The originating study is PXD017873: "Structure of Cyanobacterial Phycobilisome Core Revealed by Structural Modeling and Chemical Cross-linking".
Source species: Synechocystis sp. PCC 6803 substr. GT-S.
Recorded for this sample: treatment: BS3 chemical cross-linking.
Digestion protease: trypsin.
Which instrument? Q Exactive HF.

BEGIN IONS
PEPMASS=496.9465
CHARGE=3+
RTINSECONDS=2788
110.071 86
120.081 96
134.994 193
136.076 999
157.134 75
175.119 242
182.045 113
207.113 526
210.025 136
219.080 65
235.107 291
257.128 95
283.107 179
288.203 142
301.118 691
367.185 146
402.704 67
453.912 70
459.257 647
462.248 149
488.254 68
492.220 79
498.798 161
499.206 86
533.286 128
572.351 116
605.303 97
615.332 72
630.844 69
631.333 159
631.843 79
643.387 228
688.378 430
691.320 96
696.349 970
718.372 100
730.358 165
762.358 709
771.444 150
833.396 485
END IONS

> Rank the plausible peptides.
LPQEHLQALGNLR
Posterior probability: 99%

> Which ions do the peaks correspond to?
175.119 → y1 +R
288.203 → y2 +L
572.351 → y5 +LGN
643.387 → y6 +A
771.444 → y7 +Q
688.378 → y12^2
605.303 → b5
630.844 → y11-18^2
631.333 → y11-17^2
110.071 → imm. H

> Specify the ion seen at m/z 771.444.
m/z 771.444 is labelled y7, which refers to the last 7 residues (QALGNLR), charge 1+.

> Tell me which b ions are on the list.
b5.

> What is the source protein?
Uncharacterized protein sll1526 (sll1526, P74360), residues 305 to 317.

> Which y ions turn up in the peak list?
y1, y2, y5, y6, y7 and y12.